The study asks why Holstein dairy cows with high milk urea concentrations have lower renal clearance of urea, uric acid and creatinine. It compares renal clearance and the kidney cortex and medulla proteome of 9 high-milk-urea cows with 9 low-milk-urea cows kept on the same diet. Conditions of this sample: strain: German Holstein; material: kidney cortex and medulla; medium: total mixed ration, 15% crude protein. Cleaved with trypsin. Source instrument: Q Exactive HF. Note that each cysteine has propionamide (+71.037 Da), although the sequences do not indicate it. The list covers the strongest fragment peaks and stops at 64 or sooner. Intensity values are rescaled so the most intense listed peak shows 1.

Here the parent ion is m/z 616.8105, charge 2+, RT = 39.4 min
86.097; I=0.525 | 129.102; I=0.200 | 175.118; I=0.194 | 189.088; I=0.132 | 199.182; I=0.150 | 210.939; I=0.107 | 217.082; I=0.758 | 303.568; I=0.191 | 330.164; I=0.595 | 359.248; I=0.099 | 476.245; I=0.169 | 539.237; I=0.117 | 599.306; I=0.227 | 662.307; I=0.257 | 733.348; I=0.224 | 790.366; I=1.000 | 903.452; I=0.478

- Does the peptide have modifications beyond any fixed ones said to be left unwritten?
  Nope.

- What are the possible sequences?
  * SELLGAADEATR [very strong]

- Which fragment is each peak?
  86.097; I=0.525 immonium L/I | 129.102; I=0.200 unassigned | 175.118; I=0.194 y1 | 189.088; I=0.132 a2 | 199.182; I=0.150 unassigned | 210.939; I=0.107 unassigned | 217.082; I=0.758 b2 | 303.568; I=0.191 unassigned | 330.164; I=0.595 b3 | 359.248; I=0.099 unassigned | 476.245; I=0.169 y4 | 539.237; I=0.117 unassigned | 599.306; I=0.227 unassigned | 662.307; I=0.257 y6 | 733.348; I=0.224 y7 | 790.366; I=1.000 y8 | 903.452; I=0.478 y9

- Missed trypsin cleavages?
  No missed cleavages.

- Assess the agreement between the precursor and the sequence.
  The calculated value is m/z 616.8095, and the resulting error is +1.6 ppm.

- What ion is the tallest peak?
  m/z 790.366, ion y8, the last 8 residues (GAADEATR), charge 1+.